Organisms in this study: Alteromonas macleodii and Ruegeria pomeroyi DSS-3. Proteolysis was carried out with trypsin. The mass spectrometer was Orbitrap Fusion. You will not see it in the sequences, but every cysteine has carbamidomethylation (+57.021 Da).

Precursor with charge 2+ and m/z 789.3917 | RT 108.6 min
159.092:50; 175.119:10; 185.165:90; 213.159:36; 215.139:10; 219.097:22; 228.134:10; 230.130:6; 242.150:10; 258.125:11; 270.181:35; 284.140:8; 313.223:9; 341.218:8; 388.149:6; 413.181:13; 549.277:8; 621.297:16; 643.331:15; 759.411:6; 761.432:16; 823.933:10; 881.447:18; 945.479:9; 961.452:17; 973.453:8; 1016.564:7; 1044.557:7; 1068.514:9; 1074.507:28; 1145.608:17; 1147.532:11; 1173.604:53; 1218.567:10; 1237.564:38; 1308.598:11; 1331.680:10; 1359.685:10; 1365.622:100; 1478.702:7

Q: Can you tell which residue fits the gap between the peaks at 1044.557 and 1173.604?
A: Observed 129.047, residue mass 129.043, matched to glutamate (E).

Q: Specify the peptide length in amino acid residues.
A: 13 residues.

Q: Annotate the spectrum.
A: 159.09 [imm. W], 185.17 [a2], 213.16 [b2], 219.10 [y2], 230.13 [int(WA-CO)], 242.15 [int(LGA)], 258.13 [int(WA)], 270.18 [b3], 284.14 [int(PW)], 313.22 [a4], 341.22 [b4], 413.18 [int(PWE)], 761.43 [b7], 973.45 [y7], 1016.56 [a9], 1044.56 [b9], 1074.51 [y8], 1145.61 [a10], 1173.60 [b10], 1237.56 [y9], 1308.60 [y10], 1331.68 [a11], 1359.69 [b11], 1365.62 [y11], 1478.70 [y12]

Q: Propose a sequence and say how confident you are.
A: VLGAYTRPWEWAE
ID confidence: near certain

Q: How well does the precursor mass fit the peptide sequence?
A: Using the theoretical m/z of 789.3910, one obtains an error of +0.9 ppm.

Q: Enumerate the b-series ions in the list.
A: b2, b3, b4, b7, b9, b10 and b11.